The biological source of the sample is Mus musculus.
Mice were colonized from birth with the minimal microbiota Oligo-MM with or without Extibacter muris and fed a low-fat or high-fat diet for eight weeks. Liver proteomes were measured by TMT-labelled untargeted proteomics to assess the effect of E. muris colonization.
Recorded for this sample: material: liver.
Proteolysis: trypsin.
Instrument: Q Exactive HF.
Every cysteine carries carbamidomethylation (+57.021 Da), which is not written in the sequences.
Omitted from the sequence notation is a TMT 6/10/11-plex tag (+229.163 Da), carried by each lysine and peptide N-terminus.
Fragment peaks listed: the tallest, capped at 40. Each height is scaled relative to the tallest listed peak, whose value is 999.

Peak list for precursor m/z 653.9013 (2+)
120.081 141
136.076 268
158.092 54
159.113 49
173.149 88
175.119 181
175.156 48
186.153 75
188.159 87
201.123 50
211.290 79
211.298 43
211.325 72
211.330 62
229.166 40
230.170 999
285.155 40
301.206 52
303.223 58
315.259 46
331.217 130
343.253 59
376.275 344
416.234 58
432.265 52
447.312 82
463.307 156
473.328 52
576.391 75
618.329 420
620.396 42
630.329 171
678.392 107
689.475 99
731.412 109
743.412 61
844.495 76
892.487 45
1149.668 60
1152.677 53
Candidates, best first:
1. TTADILSK: 0.99
Elemental formula: C52[13C]8H105N11[15N]2O18
Calculated monoisotopic mass: 1305.7910 Da
Precursor mass error: -2.2 ppm
Bonds covered: 6 of 7
From protein: Kynurenine/alpha-aminoadipate aminotransferase, mitochondrial (Aadat, Q9WVM8)
Protein positions: 21-28
Protein's organism: Mus musculus
Order not fixed by the main ion series: A3-D4
Peak identities: {"whole tag": 230.17, "a1": 303.22, "b1": 331.22, "y1": 376.28, "b2": 432.27, "y2": 463.31, "y3": 576.39, "b4": 618.33, "y4": 689.48, "b5": 731.41, "b6": 844.50}
Probably co-isolated: ADVDLYQVR, charge 2, m/z 654.36; its peaks: y1 175.12, b2 416.23, b4 630.33, y5 678.39, b5 743.41, y7 892.49